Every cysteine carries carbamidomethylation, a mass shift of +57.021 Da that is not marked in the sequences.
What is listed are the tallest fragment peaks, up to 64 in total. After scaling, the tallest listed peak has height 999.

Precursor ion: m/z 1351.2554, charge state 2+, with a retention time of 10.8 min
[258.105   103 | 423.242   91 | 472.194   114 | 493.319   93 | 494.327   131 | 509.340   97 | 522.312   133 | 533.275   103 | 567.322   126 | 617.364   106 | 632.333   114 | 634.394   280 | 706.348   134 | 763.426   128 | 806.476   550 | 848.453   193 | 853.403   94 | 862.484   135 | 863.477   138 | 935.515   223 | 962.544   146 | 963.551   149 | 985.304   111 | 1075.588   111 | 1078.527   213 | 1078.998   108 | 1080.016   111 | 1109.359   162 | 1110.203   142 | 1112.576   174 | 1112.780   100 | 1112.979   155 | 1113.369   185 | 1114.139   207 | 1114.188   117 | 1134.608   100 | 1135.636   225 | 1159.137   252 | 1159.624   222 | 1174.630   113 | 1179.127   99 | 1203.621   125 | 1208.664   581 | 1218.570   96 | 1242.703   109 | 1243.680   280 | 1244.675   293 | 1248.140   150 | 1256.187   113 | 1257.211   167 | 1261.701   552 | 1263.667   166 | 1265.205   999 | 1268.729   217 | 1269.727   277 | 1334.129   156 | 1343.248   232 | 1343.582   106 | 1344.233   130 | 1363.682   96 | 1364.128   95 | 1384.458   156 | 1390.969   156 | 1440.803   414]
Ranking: {"AKPAFYAIVNSVPPLPTEPPVQVIPG": "probable"}
Chemical formula: C129H201N29O34
Matched intensity: 40%
Cleavages seen: 8 of 25
Source protein: Beta-xylanase (Cthe_1838, A3DGI0)
Location: 534-559
Organism: Acetivibrio thermocellus
Measured neutral mass: 2700.496 Da
Residues the ladder does not order: A1-I8, V9-N10, S11-V12, P13-T17, P19-Q22, P25-G26
Fragment assignments:
[258.105   103 [none] | 423.242   91 [none] | 472.194   114 [none] | 493.319   93 [none] | 494.327   131 [none] | 509.340   97 [none] | 522.312   133 [none] | 533.275   103 [none] | 567.322   126 [none] | 617.364   106 [none] | 632.333   114 [none] | 634.394   280 [int PPVQVI] | 706.348   134 [none] | 763.426   128 [none] | 806.476   550 [y8] | 848.453   193 [none] | 853.403   94 [none] | 862.484   135 [b8] | 863.477   138 [none] | 935.515   223 [y9] | 962.544   146 [none] | 963.551   149 [none] | 985.304   111 [none] | 1075.588   111 [b10] | 1078.527   213 [none] | 1078.998   108 [none] | 1080.016   111 [none] | 1109.359   162 [none] | 1110.203   142 [none] | 1112.576   174 [none] | 1112.780   100 [none] | 1112.979   155 [none] | 1113.369   185 [none] | 1114.139   207 [none] | 1114.188   117 [none] | 1134.608   100 [none] | 1135.636   225 [none] | 1159.137   252 [b22 2+] | 1159.624   222 [none] | 1174.630   113 [none] | 1179.127   99 [none] | 1203.621   125 [none] | 1208.664   581 [b23 2+] | 1218.570   96 [none] | 1242.703   109 [none] | 1243.680   280 [b12-H2O] | 1244.675   293 [b12-NH3] | 1248.140   150 [none] | 1256.187   113 [b24-H2O 2+] | 1257.211   167 [none] | 1261.701   552 [b12] | 1263.667   166 [none] | 1265.205   999 [b24 2+] | 1268.729   217 [none] | 1269.727   277 [none] | 1334.129   156 [none] | 1343.248   232 [none] | 1343.582   106 [none] | 1344.233   130 [none] | 1363.682   96 [none] | 1364.128   95 [none] | 1384.458   156 [none] | 1390.969   156 [none] | 1440.803   414 [y14]]

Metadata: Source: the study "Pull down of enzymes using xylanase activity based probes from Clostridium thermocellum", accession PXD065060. The sample originates from Acetivibrio thermocellus DSM 2360. Experimental condition: strain: DSM 2360; material: secretome; medium: MTC medium with cellobiose. For digestion, trypsin was used. Instrument: timsTOF HT.